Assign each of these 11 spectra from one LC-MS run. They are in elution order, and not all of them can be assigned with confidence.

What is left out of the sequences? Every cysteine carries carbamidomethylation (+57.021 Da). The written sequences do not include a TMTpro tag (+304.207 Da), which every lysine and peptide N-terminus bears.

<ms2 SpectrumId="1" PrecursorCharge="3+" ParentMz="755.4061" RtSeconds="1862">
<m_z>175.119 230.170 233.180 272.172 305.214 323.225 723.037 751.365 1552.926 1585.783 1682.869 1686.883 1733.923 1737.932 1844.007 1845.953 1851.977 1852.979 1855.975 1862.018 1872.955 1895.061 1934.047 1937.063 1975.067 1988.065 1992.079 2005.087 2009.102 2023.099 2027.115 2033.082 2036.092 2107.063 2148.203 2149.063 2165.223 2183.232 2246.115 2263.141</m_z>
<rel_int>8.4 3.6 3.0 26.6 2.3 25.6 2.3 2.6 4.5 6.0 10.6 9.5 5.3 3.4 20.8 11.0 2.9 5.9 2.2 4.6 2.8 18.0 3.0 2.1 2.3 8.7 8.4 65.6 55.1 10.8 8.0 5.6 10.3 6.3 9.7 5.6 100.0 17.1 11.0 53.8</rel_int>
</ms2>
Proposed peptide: unidentified

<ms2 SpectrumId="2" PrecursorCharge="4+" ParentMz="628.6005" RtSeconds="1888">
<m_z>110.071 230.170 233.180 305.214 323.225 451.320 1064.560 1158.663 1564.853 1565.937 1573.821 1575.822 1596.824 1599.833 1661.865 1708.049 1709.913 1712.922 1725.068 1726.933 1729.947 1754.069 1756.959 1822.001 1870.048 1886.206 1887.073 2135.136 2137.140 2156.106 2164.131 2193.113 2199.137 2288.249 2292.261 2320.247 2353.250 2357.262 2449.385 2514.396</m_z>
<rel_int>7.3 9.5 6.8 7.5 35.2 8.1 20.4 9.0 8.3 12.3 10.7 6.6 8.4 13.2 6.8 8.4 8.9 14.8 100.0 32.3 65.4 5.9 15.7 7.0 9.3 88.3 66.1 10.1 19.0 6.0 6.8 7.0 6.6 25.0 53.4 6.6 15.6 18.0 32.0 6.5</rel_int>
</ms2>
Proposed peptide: no reliable match

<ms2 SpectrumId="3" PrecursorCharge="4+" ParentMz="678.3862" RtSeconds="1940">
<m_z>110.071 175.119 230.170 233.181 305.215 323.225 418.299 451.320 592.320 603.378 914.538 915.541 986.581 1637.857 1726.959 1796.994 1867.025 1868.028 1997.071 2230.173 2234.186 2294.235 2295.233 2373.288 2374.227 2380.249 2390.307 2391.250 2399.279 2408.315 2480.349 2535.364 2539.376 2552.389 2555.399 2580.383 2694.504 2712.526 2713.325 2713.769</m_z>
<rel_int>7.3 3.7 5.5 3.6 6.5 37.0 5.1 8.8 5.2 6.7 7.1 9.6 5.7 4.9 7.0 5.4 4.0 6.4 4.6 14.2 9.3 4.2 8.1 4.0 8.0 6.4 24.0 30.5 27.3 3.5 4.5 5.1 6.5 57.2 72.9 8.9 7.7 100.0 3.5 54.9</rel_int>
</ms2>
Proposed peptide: unknown

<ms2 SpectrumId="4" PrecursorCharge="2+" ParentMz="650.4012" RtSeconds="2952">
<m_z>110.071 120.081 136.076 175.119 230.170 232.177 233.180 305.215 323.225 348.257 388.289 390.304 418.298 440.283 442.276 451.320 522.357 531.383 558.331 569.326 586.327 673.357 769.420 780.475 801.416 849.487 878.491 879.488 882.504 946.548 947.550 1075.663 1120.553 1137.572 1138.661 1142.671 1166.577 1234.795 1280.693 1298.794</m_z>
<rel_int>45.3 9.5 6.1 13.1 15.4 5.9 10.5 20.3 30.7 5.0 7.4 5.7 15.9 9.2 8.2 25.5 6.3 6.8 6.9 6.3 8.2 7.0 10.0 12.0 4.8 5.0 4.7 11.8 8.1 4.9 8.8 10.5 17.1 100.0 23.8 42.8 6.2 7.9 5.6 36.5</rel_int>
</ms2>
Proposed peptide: not identified

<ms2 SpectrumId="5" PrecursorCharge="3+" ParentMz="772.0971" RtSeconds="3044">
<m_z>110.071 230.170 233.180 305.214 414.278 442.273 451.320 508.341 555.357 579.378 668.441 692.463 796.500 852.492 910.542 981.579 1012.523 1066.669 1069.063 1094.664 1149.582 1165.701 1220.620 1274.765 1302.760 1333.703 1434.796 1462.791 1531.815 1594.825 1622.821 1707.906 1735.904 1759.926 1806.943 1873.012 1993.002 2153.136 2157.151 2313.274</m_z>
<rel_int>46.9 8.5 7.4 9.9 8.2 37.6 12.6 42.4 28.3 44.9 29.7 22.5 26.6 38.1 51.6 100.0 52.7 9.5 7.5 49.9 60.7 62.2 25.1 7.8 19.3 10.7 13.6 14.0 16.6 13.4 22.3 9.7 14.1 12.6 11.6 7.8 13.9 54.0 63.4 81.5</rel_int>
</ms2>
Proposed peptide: HIIQNALAHCCLAGK, probability 0.99
Monoisotopic mass: 2313.2695 Da
Bond coverage: 14 of 14
Peak labels:
m/z 981.58: b6
m/z 1165.70: b8
m/z 1149.58: y7
m/z 1012.52: y6
m/z 910.54: b5
m/z 1094.66: b7
m/z 110.07: Imm-H
m/z 579.38: y3
m/z 508.34: y2
m/z 852.49: y5
m/z 442.27: b1
m/z 668.44: b3
m/z 555.36: b2
m/z 796.50: b4
m/z 1220.62: y8
m/z 692.46: y4
m/z 1622.82: b11
m/z 1302.76: b9
m/z 1735.90: b12
m/z 1462.79: b10
m/z 1434.80: a10
m/z 1594.83: a11
m/z 451.32: y1
m/z 1759.93: y13
m/z 1806.94: b13
m/z 1333.70: y9
m/z 305.21: cleaved tag
m/z 1707.91: a12
m/z 1066.67: a7
m/z 414.28: a1
m/z 1873.01: y14
m/z 1274.77: a9

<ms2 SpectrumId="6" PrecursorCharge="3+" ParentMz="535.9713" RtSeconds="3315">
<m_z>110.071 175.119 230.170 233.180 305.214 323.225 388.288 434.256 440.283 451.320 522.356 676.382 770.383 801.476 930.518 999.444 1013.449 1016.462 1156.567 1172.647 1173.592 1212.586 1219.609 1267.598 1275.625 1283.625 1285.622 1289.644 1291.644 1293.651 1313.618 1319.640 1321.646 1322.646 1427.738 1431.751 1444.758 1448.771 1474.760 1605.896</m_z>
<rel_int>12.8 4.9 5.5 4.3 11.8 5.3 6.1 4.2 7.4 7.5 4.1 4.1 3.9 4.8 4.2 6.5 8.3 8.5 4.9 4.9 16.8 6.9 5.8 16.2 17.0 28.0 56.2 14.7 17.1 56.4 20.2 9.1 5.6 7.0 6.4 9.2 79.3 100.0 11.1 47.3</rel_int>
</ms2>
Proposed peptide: none found

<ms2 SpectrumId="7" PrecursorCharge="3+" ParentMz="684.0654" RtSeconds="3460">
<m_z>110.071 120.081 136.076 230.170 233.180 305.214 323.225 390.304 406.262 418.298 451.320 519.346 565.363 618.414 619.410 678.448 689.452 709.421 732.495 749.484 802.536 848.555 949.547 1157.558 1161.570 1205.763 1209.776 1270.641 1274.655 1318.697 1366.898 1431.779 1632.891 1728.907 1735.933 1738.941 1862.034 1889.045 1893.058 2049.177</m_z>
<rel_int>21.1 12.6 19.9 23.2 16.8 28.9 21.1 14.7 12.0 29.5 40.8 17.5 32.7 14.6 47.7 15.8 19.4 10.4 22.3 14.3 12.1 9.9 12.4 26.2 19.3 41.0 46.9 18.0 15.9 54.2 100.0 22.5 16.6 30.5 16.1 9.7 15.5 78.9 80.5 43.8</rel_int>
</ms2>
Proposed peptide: no peptide assigned

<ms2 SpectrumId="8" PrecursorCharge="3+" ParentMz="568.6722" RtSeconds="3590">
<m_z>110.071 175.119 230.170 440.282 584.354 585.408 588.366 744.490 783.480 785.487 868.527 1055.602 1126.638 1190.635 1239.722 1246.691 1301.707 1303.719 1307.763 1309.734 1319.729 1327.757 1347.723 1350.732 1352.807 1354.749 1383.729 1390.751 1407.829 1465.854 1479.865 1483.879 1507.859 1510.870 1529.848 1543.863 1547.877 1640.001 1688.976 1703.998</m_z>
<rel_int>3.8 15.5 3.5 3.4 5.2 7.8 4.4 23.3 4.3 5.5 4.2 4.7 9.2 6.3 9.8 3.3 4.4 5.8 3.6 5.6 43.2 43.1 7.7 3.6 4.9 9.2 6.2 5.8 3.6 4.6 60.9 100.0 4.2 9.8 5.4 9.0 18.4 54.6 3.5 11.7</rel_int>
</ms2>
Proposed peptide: no peptide assigned

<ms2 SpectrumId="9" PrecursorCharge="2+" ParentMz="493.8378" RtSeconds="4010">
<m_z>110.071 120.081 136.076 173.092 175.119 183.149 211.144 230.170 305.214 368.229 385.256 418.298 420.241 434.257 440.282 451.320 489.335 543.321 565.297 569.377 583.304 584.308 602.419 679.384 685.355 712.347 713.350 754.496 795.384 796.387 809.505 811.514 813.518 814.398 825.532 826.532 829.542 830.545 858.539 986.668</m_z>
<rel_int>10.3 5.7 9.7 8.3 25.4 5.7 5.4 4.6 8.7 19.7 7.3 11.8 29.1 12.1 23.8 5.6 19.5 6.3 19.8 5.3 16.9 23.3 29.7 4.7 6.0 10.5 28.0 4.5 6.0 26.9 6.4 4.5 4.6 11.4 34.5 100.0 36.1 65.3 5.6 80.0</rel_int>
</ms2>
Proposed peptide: no reliable match

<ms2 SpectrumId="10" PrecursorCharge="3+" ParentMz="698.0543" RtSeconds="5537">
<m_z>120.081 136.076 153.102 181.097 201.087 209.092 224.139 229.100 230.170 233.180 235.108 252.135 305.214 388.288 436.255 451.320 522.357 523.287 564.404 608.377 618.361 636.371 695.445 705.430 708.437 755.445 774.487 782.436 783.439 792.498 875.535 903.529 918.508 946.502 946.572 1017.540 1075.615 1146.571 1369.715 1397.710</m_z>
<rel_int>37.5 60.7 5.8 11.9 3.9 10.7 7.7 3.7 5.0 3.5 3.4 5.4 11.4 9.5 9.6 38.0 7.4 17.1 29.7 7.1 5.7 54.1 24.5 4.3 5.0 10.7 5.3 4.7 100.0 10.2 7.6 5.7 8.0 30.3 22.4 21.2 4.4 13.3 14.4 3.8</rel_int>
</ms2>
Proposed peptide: MSLNERFTNMLK, probability 0.75
Peak labels:
m/z 636.37: b3
m/z 451.32: y1
m/z 120.08: Imm-F
m/z 564.40: y2
m/z 695.45: y3
m/z 1017.54: b6-H2O
m/z 523.29: b2
m/z 1369.72: a9
m/z 305.21: cleaved tag
m/z 436.26: b1
m/z 608.38: a3
m/z 618.36: b3-H2O
m/z 1397.71: b9

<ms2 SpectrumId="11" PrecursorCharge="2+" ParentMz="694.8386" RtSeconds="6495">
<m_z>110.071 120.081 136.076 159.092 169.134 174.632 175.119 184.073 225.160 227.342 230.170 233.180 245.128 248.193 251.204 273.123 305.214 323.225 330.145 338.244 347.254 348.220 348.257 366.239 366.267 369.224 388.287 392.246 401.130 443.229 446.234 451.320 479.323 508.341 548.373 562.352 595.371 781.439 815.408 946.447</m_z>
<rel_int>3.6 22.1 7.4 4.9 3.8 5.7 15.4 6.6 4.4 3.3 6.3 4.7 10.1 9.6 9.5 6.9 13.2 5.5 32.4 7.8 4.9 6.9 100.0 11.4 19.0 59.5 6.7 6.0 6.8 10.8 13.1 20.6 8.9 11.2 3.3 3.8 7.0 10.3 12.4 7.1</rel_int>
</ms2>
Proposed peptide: unidentified

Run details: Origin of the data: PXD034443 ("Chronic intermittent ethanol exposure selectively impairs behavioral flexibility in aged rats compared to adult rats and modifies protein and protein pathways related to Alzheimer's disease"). Organism: Rattus norvegicus. Conditions of this sample: material: hippocampus; time: aged (70 weeks old at start); tmt mix: ethanol gavage and water gavage rats; fraction: 18. Peptides were produced with trypsin as the protease. Mass spectrometer: Q Exactive HF.